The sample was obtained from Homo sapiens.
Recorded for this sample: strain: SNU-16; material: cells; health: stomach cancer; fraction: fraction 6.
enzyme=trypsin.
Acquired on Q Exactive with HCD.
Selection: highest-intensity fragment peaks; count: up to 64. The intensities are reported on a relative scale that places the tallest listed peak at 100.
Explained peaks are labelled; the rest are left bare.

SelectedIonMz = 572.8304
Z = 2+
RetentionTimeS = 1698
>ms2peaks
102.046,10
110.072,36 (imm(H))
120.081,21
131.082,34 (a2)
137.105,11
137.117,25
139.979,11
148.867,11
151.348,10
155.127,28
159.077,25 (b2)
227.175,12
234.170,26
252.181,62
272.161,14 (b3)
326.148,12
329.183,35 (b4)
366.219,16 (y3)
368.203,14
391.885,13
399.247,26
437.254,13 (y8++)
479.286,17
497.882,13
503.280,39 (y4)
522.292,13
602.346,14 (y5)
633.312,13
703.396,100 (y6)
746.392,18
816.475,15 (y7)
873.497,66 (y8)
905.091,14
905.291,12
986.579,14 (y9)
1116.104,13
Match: SALGITVHQGR(+6.02)
Certainty: 99%
Alternative assignments: none close
Modified residues: a heavy SILAC label on R11
Molecular formula: C42[13C]6H83N17O15
Calculated monoisotopic mass: 1143.6456 Da
Error: +0.6 ppm
Share of listed intensity explained: 51%
Protein: Kelch-like ECH-associated protein 1 (KEAP1, Q14145)
Residues: 555-565
Order not shown by the fragments: S1-A2, Q9-R11